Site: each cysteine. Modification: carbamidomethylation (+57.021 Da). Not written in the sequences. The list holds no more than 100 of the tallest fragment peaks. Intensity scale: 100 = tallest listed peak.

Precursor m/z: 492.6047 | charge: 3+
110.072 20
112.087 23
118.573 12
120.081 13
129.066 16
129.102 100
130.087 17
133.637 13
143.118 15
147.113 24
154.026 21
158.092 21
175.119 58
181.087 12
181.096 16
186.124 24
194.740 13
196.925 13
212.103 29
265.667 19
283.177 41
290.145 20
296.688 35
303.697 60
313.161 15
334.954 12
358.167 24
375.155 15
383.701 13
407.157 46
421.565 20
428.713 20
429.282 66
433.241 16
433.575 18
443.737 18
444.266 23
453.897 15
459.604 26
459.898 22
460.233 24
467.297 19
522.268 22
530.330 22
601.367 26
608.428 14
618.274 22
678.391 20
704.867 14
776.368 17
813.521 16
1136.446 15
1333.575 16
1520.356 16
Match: GAT(+79.97)PGKALVATPGKK
Estimated confidence: confident
Other contenders: none
Modified residues: phosphorylation on T3 | Elemental formula: C62H111N18O21P | Calculated monoisotopic mass: 1474.7909 Da | Precursor mass error: +0.9 ppm | From protein: Nucleolin (NCL, P19338) | Residues: 111-125 | Species: Homo sapiens | Residues the ladder does not order: G1-A2, T3-A7, P12-K14
Assignments: {"y1-H2O": 129.102, "y4": 429.282, "internal PGK": 283.177, "b3-H3PO4": 212.103, "y6": 601.367, "y1": 147.113, "y5": 530.330, "b8-H3PO4": 678.391, "internal PGKAL": 467.297, "y5²⁺": 265.667, "b8": 776.368, "y1-NH3": 130.087, "y8": 813.521, "b2": 129.066}

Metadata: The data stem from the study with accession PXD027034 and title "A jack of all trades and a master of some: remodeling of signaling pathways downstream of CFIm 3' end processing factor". Species of origin: Homo sapiens. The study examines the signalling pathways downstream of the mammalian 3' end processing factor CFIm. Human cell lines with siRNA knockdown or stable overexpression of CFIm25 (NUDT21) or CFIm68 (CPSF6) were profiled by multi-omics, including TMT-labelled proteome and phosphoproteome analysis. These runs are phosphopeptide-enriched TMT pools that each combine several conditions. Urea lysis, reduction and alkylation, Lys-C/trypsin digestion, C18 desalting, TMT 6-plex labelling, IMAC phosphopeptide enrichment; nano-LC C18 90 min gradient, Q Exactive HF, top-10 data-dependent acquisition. The sample: material: cultured cells (cell line). Instrument = Q Exactive HF.